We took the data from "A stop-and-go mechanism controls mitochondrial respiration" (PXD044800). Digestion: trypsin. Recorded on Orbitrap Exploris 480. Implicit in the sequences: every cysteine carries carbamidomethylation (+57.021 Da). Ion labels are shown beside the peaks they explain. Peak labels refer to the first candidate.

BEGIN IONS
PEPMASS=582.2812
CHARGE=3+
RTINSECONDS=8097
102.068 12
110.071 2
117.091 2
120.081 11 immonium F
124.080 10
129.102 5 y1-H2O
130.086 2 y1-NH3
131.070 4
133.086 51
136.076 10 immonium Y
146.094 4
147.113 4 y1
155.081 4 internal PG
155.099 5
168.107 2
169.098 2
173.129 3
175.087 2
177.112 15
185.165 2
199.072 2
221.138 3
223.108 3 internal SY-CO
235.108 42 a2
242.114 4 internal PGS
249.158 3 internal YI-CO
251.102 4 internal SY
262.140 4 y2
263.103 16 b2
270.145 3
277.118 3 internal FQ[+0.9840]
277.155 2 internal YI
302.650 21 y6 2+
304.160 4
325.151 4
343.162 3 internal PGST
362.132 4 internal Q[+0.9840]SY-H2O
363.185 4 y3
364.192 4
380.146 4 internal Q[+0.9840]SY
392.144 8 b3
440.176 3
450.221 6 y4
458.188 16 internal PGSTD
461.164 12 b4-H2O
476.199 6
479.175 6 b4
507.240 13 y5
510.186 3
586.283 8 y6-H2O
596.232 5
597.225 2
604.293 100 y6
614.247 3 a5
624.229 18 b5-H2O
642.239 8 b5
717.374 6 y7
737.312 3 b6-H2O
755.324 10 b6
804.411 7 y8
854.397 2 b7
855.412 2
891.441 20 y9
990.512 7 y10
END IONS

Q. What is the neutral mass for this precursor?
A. Multiplying (m/z − 1.00728) by 3 gives a neutral mass of 1743.822 Da.

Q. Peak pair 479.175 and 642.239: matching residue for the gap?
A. Gap 163.064: tyrosine (Y), residue mass 163.063.

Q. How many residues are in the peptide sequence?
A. Length: 16 residues.

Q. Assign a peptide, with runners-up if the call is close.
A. DFQ[+0.9840]SYIVSSLPGSTDK
ID confidence: confident
Other contenders: none close

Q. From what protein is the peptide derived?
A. Cytochrome b-c1 complex subunit 1, mitochondrial (COR1, P07256), residues 100 to 115.

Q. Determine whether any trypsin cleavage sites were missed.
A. None were missed.